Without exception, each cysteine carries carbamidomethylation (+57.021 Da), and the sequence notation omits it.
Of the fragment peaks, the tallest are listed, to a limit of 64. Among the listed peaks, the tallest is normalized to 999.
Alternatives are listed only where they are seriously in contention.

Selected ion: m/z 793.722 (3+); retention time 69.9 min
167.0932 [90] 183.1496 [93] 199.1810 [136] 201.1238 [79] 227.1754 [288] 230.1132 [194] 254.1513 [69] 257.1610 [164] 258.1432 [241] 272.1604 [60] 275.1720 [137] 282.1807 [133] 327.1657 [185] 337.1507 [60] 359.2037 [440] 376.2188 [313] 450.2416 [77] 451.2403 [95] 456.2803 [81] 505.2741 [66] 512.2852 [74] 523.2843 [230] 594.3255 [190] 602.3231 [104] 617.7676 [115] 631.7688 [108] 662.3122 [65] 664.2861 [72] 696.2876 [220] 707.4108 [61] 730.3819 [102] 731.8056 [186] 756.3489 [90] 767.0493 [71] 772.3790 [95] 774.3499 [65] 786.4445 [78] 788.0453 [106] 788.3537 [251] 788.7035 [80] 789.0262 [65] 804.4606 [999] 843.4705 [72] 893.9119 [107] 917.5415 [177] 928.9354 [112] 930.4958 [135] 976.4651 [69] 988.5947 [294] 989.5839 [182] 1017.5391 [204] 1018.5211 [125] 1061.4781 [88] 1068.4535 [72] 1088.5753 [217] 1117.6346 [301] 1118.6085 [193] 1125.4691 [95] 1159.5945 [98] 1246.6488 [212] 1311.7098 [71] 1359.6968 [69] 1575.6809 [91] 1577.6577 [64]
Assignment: [Delta:H(2)C(2)]-KGDTFSCM[Oxidation]VGHEALPLAFTQK
Conf.: 0.90
Modifications: an acetaldehyde adduct on the N-terminus and oxidation on M8
Bonds covered: 14 of 20
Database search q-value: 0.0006
Assigned peaks:
y7+ 804.4606
y3+ 376.2188
y10+ 1117.6346
y9+ 988.5947
b14++ 788.3537
y2-NH3+ 258.1432
y4+ 523.2843
b12++ 696.2876
internal-TQ 230.1132
y5+ 594.3255
b13++ 731.8056
b3+ 327.1657
y8+ 917.5415
y2-H2O+ 257.1610
y2+ 275.1720
internal-ALP 282.1807
b17++ 928.9354
b11++ 631.7688
p-NH3+++ 788.0453
b10+ 1125.4691
b14+ 1575.6809
b10-CH4SO+ 1061.4781
y7-H2O+ 786.4445
b9+ 1068.4535
y12+ 1311.7098
y17++ 976.4651
y4-H2O+ 505.2741
b6+ 662.3122
y6+ 707.4108

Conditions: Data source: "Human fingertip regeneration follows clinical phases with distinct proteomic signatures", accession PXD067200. The origin of the sample is Homo sapiens. The sample: material: wound fluid; clinical group: fingertip amputation wound; treatment: silicone finger cap. Digestion: trypsin. The mass spectrometer was Q Exactive HF.